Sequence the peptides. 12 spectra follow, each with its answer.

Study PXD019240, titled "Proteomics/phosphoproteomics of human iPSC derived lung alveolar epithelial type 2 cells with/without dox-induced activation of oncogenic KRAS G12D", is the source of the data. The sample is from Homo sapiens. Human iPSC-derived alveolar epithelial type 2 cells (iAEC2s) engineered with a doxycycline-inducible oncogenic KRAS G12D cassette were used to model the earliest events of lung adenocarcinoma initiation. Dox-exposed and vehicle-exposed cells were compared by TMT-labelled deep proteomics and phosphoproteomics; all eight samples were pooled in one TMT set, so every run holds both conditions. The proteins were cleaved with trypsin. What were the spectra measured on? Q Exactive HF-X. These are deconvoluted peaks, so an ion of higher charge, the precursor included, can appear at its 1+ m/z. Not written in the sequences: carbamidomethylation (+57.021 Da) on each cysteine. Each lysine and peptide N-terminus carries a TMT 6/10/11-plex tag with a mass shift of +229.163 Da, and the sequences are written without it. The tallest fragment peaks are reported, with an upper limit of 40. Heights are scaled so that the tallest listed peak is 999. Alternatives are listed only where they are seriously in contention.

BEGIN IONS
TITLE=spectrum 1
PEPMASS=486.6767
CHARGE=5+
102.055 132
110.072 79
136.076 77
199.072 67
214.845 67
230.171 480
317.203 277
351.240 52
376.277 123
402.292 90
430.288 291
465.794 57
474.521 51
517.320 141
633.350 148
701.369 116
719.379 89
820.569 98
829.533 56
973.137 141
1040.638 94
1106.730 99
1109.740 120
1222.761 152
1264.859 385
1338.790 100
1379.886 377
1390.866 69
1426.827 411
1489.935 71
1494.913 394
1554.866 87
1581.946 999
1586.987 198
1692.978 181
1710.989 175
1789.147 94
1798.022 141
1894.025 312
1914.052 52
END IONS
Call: SLSDSESDDSKSKK
Confidence: 99%
Lower-ranked matches: none in contention
Theoretical neutral mass: 2428.3468 Da
Mass error: +0.1 ppm
Assignments:
* 376.277 = y1
* 820.569 = y3
* 1264.859 = y5
* 1379.886 = y6
* 1494.913 = y7
* 1581.946 = y8
* 1710.989 = y9
* 1798.022 = y10
* 317.203 = b1
* 430.288 = b2
* 517.320 = b3
* 719.379 = b5
* 1692.978 = y9-H2O
* 701.369 = b5-H2O
* 402.292 = a2
* 102.055 = imm(E)
* 230.171 = intact tag

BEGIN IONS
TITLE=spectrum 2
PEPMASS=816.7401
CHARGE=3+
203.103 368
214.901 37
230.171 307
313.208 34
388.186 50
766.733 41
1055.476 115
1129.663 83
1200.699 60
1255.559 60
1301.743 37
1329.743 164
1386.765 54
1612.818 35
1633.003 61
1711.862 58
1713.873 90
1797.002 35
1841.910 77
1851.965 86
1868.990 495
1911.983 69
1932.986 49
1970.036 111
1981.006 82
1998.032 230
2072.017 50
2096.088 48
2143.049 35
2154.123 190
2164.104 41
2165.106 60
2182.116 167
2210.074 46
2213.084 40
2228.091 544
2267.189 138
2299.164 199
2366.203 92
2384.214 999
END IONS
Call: M[Oxidation]CWLKAEGPGRGDEPSPS
Confidence: 90%
Lower-ranked matches: none in contention
Theoretical neutral mass: 2447.1979 Da
Mass error: +0.2 ppm
Assignments:
* 203.103 = y2
* 1055.476 = y11
* 1255.559 = y13
* 1612.818 = y14
* 1911.983 = y16
* 2072.017 = y17
* 1932.986 = b13
* 1129.663 = b5-CH4SO
* 1200.699 = b6-CH4SO
* 1329.743 = b7-CH4SO
* 1386.765 = b8-CH4SO
* 1868.990 = b13-CH4SO
* 1998.032 = b14-CH4SO
* 2182.116 = b16-CH4SO
* 2228.091 = b16-H2O
* 230.171 = intact tag

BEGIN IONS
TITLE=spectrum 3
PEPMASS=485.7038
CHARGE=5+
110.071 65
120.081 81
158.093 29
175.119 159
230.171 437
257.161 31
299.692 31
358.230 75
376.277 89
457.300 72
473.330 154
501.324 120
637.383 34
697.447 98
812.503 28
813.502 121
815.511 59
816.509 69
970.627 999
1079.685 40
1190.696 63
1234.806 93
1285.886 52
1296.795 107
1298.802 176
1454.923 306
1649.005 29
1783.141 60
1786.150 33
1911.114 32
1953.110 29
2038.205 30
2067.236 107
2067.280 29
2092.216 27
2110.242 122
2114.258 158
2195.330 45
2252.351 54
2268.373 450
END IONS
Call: QVFNKDKTFRPK
Confidence: 90%
Lower-ranked matches: none in contention
Theoretical neutral mass: 2423.4824 Da
Mass error: +0.1 ppm
Assignments:
* 376.277 = y1
* 473.330 = y2
* 1234.806 = y6
* 2067.280 = y11
* 358.230 = b1
* 457.300 = b2
* 1190.696 = b6
* 1649.005 = b8
* 120.081 = imm(F)
* 230.171 = intact tag

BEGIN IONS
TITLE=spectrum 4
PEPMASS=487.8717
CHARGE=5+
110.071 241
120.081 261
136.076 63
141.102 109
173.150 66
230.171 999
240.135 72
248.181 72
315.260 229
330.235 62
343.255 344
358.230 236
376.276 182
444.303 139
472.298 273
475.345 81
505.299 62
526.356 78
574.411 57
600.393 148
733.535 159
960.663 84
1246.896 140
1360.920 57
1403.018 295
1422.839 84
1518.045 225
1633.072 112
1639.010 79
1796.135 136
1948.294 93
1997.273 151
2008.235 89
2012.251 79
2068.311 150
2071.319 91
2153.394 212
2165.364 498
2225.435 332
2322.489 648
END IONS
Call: QFQDAGHFDAENIKK
Confidence: 90%
Lower-ranked matches: none in contention
Theoretical neutral mass: 2434.3213 Da
Mass error: +0.3 ppm
Assignments:
* 376.276 = y1
* 733.535 = y2
* 960.663 = y4
* 1422.839 = y8
* 358.230 = b1
* 505.299 = b2
* 330.235 = a1
* 110.071 = imm(H)
* 120.081 = imm(F)
* 230.171 = intact tag

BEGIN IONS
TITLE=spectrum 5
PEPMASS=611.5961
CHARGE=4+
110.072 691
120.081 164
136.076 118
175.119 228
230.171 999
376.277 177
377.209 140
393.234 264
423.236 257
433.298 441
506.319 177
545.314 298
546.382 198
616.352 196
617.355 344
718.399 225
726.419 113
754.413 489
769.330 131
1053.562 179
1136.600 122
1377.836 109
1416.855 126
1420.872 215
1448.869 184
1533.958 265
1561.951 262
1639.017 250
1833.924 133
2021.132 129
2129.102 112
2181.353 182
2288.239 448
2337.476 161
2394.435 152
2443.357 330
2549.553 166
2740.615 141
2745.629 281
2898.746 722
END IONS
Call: KGWKTCLICADTFR
Confidence: 90%
Lower-ranked matches: none in contention
Theoretical neutral mass: 2442.3484 Da
Mass error: +2.8 ppm
Assignments:
* 175.119 = y1
* 423.236 = y3
* 769.330 = y6
* 1448.869 = b6
* 1561.951 = b7
* 2021.132 = b11
* 1420.872 = a6
* 1533.958 = a7
* 2443.357 = precursor
* 120.081 = imm(F)
* 230.171 = intact tag

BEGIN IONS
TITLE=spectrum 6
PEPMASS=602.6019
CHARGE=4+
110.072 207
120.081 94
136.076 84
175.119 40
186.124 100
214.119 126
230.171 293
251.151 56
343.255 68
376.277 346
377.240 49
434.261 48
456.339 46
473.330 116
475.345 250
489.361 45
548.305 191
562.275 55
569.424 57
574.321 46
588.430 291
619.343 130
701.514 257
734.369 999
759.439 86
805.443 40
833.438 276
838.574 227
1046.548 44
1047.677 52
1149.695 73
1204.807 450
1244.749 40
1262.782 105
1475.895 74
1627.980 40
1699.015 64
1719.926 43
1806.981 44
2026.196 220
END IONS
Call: FGNADVVNVLSSHHLIVK
Confidence: 99%
Lower-ranked matches: none in contention
Theoretical neutral mass: 2406.3789 Da
Mass error: -0.2 ppm
Assignments:
* 376.277 = y1
* 475.345 = y2
* 588.430 = y3
* 701.514 = y4
* 838.574 = y5
* 1149.695 = y8
* 1262.782 = y9
* 1475.895 = y11
* 377.240 = b1
* 434.261 = b2
* 548.305 = b3
* 619.343 = b4
* 734.369 = b5
* 833.438 = b6
* 1046.548 = b8
* 805.443 = a6
* 186.124 = int(VN-CO)
* 214.119 = int(VN)
* 251.151 = int(HL)
* 110.072 = imm(H)
* 120.081 = imm(F)
* 230.171 = intact tag

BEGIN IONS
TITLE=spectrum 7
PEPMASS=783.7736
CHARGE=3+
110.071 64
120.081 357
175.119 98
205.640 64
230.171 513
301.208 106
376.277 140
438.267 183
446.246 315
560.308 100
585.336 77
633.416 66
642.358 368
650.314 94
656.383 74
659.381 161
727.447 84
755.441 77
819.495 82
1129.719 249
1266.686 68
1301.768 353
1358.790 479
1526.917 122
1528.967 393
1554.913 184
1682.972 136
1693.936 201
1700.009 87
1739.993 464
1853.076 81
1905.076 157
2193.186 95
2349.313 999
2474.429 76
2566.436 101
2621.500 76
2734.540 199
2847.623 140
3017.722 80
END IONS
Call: TDPIPIVVKYDVMGMGR
Confidence: 90%
Lower-ranked matches: none in contention
Theoretical neutral mass: 2348.3002 Da
Mass error: -0.5 ppm
Assignments:
* 175.119 = y1
* 650.314 = y6
* 1693.936 = y13
* 446.246 = b2
* 656.383 = b4
* 1700.009 = b11
* 1682.972 = b11-NH3
* 2349.313 = precursor
* 230.171 = intact tag

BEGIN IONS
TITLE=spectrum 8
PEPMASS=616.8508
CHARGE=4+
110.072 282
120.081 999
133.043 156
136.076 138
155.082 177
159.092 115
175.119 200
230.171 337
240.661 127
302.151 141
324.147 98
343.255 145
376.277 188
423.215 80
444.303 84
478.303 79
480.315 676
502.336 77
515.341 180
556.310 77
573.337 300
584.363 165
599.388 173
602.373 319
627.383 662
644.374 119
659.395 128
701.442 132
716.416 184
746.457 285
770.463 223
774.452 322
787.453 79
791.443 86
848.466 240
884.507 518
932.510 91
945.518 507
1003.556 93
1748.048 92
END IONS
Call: TLASVCALLVWHPAGPGEK
Confidence: 98%
Lower-ranked matches: none in contention
Theoretical neutral mass: 2463.3714 Da
Mass error: +1.1 ppm
Assignments:
* 376.277 = y1
* 659.395 = y4
* 716.416 = y5
* 787.453 = y6
* 884.507 = y7
* 444.303 = b2
* 515.341 = b3
* 602.373 = b4
* 701.442 = b5
* 932.510 = b7
* 1003.556 = y8-H2O
* 584.363 = b4-H2O
* 423.215 = int(VWH)
* 110.072 = imm(H)
* 133.043 = imm(C(cam))
* 159.092 = imm(W)
* 230.171 = intact tag

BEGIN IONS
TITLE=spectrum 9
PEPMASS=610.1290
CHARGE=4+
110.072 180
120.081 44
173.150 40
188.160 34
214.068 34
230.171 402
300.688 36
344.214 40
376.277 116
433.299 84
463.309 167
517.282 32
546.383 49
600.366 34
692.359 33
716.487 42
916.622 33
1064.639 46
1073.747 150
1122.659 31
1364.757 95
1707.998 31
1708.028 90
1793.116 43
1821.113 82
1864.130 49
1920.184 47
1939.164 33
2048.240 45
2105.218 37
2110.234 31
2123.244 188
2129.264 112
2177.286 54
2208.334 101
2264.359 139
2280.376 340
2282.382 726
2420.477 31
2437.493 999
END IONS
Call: NSGGFLSKDKGLLGK
Confidence: 90%
Lower-ranked matches: none in contention
Theoretical neutral mass: 2436.4876 Da
Mass error: -0.3 ppm
Assignments:
* 376.277 = y1
* 433.299 = y2
* 546.383 = y3
* 716.487 = y5
* 1073.747 = y6
* 344.214 = b1
* 692.359 = b5
* 1364.757 = b9
* 2437.493 = precursor
* 120.081 = imm(F)
* 230.171 = intact tag

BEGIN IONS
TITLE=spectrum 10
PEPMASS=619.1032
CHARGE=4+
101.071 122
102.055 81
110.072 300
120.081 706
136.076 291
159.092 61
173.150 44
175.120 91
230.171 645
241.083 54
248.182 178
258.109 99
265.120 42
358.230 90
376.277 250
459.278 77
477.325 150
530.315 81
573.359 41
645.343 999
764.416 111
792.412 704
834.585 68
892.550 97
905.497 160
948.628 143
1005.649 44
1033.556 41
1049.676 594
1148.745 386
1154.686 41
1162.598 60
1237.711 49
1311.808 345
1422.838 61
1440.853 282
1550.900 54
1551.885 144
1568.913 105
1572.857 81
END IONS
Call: QTADFLQEYVTNKTK
Confidence: 99%
Lower-ranked matches: none in contention
Theoretical neutral mass: 2472.3833 Da
Mass error: +0.2 ppm
Assignments:
* 376.277 = y1
* 477.325 = y2
* 834.585 = y3
* 948.628 = y4
* 1049.676 = y5
* 1148.745 = y6
* 1311.808 = y7
* 1440.853 = y8
* 1568.913 = y9
* 358.230 = b1
* 459.278 = b2
* 530.315 = b3
* 645.343 = b4
* 792.412 = b5
* 905.497 = b6
* 1033.556 = b7
* 1162.598 = b8
* 1422.838 = y8-H2O
* 1550.900 = y9-H2O
* 1551.885 = y9-NH3
* 764.416 = a5
* 258.109 = int(QE)
* 573.359 = int(TNK)
* 101.071 = imm(Q)
* 102.055 = imm(E)
* 120.081 = imm(F)
* 136.076 = imm(Y)
* 230.171 = intact tag

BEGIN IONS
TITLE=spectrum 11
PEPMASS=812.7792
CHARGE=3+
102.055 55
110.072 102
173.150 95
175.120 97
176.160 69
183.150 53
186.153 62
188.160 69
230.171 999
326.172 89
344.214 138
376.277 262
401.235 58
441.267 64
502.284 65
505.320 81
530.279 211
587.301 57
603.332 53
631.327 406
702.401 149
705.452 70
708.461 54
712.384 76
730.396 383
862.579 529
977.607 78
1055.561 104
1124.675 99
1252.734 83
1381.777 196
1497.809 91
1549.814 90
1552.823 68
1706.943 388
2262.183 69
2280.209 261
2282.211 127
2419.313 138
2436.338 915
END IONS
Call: NGETVPIDEQFDKEK
Confidence: 99%
Lower-ranked matches: none in contention
Theoretical neutral mass: 2435.3153 Da
Mass error: +0.2 ppm
Assignments:
* 376.277 = y1
* 505.320 = y2
* 862.579 = y3
* 977.607 = y4
* 1124.675 = y5
* 1252.734 = y6
* 1381.777 = y7
* 1706.943 = y10
* 344.214 = b1
* 401.235 = b2
* 530.279 = b3
* 631.327 = b4
* 730.396 = b5
* 1055.561 = b8
* 712.384 = b5-H2O
* 502.284 = a3
* 603.332 = a4
* 702.401 = a5
* 2436.338 = precursor
* 326.172 = int(PID)
* 102.055 = imm(E)
* 230.171 = intact tag

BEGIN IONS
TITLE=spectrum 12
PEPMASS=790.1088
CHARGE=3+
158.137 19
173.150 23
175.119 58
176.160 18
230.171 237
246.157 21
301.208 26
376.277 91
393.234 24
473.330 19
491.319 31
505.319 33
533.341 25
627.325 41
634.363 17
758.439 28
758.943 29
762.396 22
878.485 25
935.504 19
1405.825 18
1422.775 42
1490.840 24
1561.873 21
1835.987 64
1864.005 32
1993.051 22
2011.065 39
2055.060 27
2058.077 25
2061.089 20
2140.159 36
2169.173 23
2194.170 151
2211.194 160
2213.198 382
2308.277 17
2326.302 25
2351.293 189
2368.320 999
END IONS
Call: FRPEETKSGPFEEK
Confidence: 90%
Lower-ranked matches: none in contention
Theoretical neutral mass: 2367.3043 Da
Mass error: +0.1 ppm
Assignments:
* 376.277 = y1
* 505.319 = y2
* 634.363 = y3
* 878.485 = y5
* 935.504 = y6
* 1835.987 = y12
* 533.341 = b2
* 1490.840 = b9
* 1864.005 = b12
* 1993.051 = b13
* 2368.320 = precursor
* 230.171 = intact tag